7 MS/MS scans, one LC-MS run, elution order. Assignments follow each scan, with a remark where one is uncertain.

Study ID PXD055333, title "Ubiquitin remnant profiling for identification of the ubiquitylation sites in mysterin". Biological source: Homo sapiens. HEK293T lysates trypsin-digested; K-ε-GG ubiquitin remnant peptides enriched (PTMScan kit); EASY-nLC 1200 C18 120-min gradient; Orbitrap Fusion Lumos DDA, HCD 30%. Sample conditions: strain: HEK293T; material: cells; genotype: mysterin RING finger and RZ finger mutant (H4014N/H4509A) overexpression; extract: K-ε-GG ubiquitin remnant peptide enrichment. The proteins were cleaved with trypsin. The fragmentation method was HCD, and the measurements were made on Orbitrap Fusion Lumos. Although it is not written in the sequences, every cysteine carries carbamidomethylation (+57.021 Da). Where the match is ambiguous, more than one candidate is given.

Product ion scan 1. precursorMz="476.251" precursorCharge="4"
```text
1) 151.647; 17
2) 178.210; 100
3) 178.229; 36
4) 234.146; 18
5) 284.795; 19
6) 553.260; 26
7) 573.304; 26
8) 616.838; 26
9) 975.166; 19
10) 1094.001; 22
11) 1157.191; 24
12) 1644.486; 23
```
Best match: EEKPSVSK[+114.0429]EEKPSVSK, probability 0.40; else EEKPSVSKEEK[+114.0429]PSVSK, probability 0.20
Ions assigned for the leading candidate:
553.260  b5-H2O
573.304  y9 2+
616.838  y10 2+
234.146  y2

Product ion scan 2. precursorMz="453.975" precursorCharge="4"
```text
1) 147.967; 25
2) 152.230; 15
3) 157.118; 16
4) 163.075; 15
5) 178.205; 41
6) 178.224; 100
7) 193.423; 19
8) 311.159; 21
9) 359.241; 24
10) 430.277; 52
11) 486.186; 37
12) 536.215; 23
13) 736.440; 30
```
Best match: SAHRDCEDVAK[+114.0429]AALR, probability 0.60
Ions assigned:
430.277  y4
486.186  b8 2+
359.241  y3

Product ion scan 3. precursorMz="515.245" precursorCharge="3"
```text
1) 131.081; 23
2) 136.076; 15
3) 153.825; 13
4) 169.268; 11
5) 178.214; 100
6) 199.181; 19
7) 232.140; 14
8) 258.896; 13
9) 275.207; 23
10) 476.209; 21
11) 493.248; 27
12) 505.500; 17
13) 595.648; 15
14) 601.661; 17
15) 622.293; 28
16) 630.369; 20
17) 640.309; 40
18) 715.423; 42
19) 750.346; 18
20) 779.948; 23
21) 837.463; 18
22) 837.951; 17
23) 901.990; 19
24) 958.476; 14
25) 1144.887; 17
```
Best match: SK[+114.0429]YFPGQESQMK, probability 0.90
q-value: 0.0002
Ions assigned:
640.309  b4
622.293  y5
493.248  b3
476.209  b3-NH3
750.346  y6
136.076  imm(Y)

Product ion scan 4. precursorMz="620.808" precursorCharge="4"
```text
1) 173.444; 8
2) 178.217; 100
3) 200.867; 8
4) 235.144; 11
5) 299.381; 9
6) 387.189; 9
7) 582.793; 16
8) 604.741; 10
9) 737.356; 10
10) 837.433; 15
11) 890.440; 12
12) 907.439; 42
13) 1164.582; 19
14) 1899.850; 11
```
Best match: GQQHASVGAAFYVTGVTNQK[+114.0429]M[+15.9949]R, probability 0.60
Ions assigned:
907.439  b10
1164.582  y9
582.793  y9 2+

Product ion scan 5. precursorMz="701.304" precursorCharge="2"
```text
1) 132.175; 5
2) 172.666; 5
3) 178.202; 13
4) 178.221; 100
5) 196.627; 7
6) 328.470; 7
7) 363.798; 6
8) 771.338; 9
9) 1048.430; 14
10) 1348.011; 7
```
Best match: [-17.0265]-QK[+114.0429]GGYCSWYR, probability 0.60
Ions assigned:
1048.430  y8
771.338  y5

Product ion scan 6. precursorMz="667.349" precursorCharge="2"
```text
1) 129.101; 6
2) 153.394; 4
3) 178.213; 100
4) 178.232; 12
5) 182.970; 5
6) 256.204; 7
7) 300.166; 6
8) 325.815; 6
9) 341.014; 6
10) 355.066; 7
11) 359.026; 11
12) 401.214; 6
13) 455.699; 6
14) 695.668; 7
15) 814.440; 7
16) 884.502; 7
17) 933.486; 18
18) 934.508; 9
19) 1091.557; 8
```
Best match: K[+114.0429]GTPWEGGLFK, probability 0.90
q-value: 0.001
Ions assigned:
933.486  y8
1091.557  y10
129.101  y1-H2O
300.166  b2
455.699  b8-NH3 2+
401.214  b3

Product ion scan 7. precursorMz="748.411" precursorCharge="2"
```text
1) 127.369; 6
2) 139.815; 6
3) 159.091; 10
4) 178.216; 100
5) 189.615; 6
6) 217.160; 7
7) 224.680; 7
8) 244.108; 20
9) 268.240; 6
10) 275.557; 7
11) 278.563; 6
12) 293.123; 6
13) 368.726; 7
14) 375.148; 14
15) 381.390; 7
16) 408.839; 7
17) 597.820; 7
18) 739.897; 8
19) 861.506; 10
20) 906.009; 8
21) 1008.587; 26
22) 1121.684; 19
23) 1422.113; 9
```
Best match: WGMLFLVNQLFK, probability 0.90
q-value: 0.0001
Ions assigned:
1008.587  y8
244.108  b2
375.148  b3
159.091  imm(W)
739.897  parent-NH3 2+